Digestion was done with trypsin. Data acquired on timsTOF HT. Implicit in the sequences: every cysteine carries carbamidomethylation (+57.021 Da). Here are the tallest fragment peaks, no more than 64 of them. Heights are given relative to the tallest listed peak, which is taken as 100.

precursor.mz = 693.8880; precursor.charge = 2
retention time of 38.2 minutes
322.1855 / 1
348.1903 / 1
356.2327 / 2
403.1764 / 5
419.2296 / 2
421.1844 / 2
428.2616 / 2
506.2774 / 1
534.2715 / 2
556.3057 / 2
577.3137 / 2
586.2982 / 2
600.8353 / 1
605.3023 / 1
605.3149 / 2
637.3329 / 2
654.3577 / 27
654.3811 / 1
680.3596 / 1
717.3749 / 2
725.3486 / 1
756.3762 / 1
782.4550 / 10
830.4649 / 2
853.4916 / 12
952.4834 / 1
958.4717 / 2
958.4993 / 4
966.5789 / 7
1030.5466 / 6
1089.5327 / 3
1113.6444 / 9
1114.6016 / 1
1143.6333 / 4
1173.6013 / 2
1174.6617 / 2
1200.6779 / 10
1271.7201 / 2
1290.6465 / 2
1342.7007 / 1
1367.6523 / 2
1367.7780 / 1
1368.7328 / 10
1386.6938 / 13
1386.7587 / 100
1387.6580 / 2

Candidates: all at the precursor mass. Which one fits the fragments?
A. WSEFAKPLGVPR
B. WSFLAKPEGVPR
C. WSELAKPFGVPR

B, namely WSFLAKPEGVPR. Counting the matched b and y ions gives 4 for A, 12 for B and 4 for C.

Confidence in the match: very high, 99%
What each peak is:
- 348.1903: internal SFL
- 403.1764: b3-H2O
- 419.2296: internal SFLA
- 421.1844: b3
- 428.2616: y4
- 506.2774: a4
- 534.2715: b4
- 577.3137: a5
- 600.8353: y11 2+
- 605.3023: b5
- 637.3329: y6-NH3
- 654.3577: y6
- 782.4550: y7
- 830.4649: b7
- 853.4916: y8
- 966.5789: y9
- 1113.6444: y10
- 1200.6779: y11
- 1386.7587: precursor
Probably mixed in: NKLAELEEALQK (2+), giving b3 356.2327, b5 556.3057, y6 717.3749, y9 1030.5466, y10 1143.6333, y11 1271.7201